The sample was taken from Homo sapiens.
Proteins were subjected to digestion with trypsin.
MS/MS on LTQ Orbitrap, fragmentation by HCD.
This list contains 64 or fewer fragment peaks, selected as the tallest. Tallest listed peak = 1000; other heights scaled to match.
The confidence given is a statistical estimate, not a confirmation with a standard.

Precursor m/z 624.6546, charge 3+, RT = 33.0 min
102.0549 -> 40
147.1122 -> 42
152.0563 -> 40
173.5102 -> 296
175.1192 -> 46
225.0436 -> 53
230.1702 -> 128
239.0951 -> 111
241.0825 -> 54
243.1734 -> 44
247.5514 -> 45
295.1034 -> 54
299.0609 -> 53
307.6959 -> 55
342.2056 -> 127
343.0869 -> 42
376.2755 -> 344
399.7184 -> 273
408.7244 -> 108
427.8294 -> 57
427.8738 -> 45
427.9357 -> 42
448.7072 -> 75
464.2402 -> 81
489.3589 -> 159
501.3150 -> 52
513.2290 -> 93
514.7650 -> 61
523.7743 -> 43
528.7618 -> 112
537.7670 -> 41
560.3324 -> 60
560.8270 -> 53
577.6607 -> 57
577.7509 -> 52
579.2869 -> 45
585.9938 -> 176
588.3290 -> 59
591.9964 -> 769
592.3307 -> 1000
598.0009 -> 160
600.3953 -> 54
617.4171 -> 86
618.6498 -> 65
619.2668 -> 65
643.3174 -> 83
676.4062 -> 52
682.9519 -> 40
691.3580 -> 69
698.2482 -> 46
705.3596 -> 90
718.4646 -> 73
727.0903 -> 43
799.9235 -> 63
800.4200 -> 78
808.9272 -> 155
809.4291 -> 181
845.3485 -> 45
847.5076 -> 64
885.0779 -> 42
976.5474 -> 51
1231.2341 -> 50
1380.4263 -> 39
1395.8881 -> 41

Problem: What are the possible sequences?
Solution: [TMT6plex]-VRES[Phospho]DEETQIK[TMT6plex]
ID confidence: very strong

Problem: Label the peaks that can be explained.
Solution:
mz,ion
592.3307,precursor-H3PO4³⁺ 13C
591.9964,precursor-H3PO4³⁺
376.2755,y1
399.7184,b5-H3PO4²⁺
489.3589,y2
230.1702,whole tag
342.2056,b4-H3PO4²⁺
528.7618,b7-H3PO4²⁺
513.2290,b6²⁺
617.4171,y3
643.3174,b9-H3PO4²⁺
464.2402,b6-H3PO4²⁺
448.7072,b5²⁺
718.4646,y4
618.6498,precursor-H2O³⁺
619.2668,b8-H2O²⁺
847.5076,y5
307.6959,b3²⁺
600.3953,y3-NH3
577.7509,b7²⁺
976.5474,y6
579.2869,b8-H3PO4²⁺
243.1734,b2²⁺
102.0549,Imm-E